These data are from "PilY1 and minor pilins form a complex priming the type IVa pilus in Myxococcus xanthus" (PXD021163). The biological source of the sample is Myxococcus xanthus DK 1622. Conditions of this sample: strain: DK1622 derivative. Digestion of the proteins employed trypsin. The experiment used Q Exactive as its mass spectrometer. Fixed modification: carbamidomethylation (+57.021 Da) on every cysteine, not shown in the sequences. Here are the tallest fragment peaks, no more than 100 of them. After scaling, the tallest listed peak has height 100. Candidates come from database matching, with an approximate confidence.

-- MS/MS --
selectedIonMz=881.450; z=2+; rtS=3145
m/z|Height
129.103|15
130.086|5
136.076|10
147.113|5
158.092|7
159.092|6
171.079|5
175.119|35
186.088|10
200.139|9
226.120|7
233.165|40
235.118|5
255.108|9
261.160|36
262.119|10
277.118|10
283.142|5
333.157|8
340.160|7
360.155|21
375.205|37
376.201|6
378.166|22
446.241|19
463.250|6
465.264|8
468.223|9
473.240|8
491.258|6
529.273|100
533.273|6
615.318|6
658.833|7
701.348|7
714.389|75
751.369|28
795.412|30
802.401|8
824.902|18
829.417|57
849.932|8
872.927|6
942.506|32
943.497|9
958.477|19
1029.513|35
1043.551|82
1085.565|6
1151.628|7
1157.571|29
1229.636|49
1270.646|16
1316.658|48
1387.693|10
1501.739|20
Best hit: IFNASWTIDGKPQER
How sure: 99%
Could also be: none found
Modified residues: none
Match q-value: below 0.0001
Protein: Phosphoribosylformylglycinamidine synthase (purL, Q1D9V4)
Location: 224-238
Precursor neutral mass: 1760.885 Da
Stretches of unproven order: G10-K11, P12-E14
Identified fragments:
175.119 → y1
529.273 → y4
714.389 → y6
829.417 → y7
942.506 → y8
1043.551 → y9
1229.636 → y10
615.318 → y10++
1316.658 → y11
658.833 → y11++
1387.693 → y12
1501.739 → y13
751.369 → y13++
824.902 → y14++
261.160 → b2
375.205 → b3
446.241 → b4
533.273 → b5
158.092 → y1-NH3
701.348 → b6-H2O
233.165 → a2
872.927 → p-NH3++
186.088 → int NA
226.120 → int PQ
262.119 → int FN
333.157 → int FNA
159.092 → imm(W)